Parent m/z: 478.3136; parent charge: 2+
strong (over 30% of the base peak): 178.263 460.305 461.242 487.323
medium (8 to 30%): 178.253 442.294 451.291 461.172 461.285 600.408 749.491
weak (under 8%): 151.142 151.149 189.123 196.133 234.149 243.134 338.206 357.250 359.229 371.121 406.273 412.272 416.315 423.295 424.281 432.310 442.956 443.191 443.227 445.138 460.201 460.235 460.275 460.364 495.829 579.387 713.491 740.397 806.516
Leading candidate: ELLIKGLGL (almost certain)
Modified residues: none | Theoretical neutral mass: 954.6114 Da | Precursor mass error: +1.3 ppm | Bond coverage: 5 of 8 | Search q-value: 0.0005 | Source protein: Alpha-methylacyl-CoA racemase (AMACR, Q9UHK6) | Location: 242-250 | Taxon: Homo sapiens | Order not fixed by the main ion series: E1-L2, G6-L7, G8-L9
Annotation: 189.123 [y2] | 243.134 [b2] | 338.206 [b3-H2O] | 357.250 [y7²⁺] | 359.229 [y4] | 451.291 [b4-H2O] | 487.323 [y5] | 579.387 [b5-H2O] | 600.408 [y6] | 713.491 [y7] | 749.491 [b7-H2O] | 806.516 [b8-H2O]

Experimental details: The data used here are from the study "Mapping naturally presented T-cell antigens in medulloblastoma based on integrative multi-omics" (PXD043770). Species: Homo sapiens. Recorded for this sample: material: brain tumor tissue; clinical group: medulloblastoma; extract: HLA class I immunoprecipitation (W6/32). No enzymatic digestion preceded the measurement of these peptides. Instrument = Orbitrap Fusion Lumos; fragmentation = CID.